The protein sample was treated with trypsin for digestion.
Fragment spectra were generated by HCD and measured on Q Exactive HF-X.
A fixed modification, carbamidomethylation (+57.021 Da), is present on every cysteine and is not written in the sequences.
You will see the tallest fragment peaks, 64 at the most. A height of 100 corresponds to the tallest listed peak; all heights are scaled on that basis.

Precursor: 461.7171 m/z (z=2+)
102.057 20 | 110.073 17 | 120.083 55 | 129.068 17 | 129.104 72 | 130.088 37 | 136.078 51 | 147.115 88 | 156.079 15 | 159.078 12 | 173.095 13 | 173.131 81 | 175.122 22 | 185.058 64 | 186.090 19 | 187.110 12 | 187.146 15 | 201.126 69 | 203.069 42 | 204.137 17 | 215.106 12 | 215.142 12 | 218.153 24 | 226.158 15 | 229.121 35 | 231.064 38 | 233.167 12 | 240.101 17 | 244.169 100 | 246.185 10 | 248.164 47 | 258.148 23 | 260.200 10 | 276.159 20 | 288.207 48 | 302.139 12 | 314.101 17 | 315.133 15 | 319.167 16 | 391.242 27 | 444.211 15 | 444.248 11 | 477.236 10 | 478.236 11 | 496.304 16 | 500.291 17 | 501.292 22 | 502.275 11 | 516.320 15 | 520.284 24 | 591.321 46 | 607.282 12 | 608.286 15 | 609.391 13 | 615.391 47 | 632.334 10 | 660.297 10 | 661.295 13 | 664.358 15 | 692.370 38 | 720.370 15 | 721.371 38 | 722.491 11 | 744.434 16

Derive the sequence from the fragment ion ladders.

For precursor m/z 461.7171 and charge 2+: neutral mass 921.420 Da.

In the y series, reading runs from the C-terminus and begins at water plus a proton (19.018):
y1 147.115: +128.097 = K
y2 244.169: +97.054 = P
y3 391.242: +147.073 = F
y4 520.284: +129.042 = E
y5 591.321: +71.037 = A
y6 692.370: +101.049 = T
The gap from the last y ion to the whole peptide (MH+) is 230.06, which corresponds to possibly D + D

Putting the steps together: [gap 230.06]TAEFPK. This is not a full sequence.

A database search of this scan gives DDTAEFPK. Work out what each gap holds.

230.06: DD, 230.054 by calculation
The peptide's calculated mass is 921.408 Da.

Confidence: 0.99
Fragment assignments: 102.057 [imm. E] | 120.083 [imm. F] | 129.104 [y1-H2O+] | 130.088 [y1-NH3+] | 147.115 [y1+] | 203.069 [a2+] | 226.158 [y2-H2O+] | 231.064 [b2+] | 244.169 [y2+] | 302.139 [internal TAE] | 314.101 [b3-H2O+] | 391.242 [y3+] | 502.275 [y4-H2O+] | 520.284 [y4+] | 591.321 [y5+] | 692.370 [y6+]